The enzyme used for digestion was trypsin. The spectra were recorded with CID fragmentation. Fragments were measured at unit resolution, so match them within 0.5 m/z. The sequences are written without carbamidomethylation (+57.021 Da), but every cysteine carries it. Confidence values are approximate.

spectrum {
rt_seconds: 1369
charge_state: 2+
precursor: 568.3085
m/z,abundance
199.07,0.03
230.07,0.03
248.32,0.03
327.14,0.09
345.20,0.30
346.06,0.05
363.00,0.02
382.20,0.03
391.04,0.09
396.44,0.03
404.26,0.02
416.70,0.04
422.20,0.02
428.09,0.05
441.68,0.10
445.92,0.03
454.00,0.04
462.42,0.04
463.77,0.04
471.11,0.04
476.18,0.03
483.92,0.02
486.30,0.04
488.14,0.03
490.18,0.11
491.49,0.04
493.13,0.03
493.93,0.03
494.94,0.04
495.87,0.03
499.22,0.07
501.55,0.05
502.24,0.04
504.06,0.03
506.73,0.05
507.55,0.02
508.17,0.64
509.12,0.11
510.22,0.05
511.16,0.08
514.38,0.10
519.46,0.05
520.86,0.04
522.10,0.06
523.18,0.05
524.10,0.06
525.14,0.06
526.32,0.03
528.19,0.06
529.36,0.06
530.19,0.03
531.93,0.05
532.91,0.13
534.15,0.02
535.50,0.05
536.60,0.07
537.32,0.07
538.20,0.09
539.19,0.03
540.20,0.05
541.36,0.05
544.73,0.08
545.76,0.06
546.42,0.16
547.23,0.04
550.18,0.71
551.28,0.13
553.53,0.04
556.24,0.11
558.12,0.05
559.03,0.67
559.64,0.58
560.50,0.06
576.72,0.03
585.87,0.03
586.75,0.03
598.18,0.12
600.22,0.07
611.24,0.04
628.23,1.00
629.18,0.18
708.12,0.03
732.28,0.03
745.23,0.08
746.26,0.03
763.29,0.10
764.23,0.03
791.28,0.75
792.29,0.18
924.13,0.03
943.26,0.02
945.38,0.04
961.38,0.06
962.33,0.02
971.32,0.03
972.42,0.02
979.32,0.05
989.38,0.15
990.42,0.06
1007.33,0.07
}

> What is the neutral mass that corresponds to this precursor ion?
The calculation (m/z − 1.00728) × 2 returns 1134.602 Da.

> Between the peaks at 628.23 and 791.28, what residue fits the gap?
The step is 163.05; tyrosine (Y) has residue mass 163.06 and matches it.

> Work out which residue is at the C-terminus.
That is lysine (K).

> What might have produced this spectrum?
RTAVAEYPTK - 99%

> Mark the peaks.
345.20 y3, 508.17 y4, 979.32 y9, 428.09 b4, 499.22 b5, 628.23 b6, 791.28 b7, 989.38 b9, 327.14 y3-H2O, 611.24 b6-NH3, 763.29 a7, 490.18 y4-H2O or y9^2, 559.03 p-H2O^2, 509.12 y4 iso1, 629.18 b6 iso1, 792.29 b7 iso1, 990.42 b9 iso1

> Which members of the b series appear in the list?
b4, b5, b6, b7 and b9.

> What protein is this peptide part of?
DNA gyrase subunit A (gyrA, P0AES4), residues 755 to 764.

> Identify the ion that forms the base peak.
The signal at m/z 628.23 corresponds to b6, namely the first 6 residues (RTAVAE), charge 1+.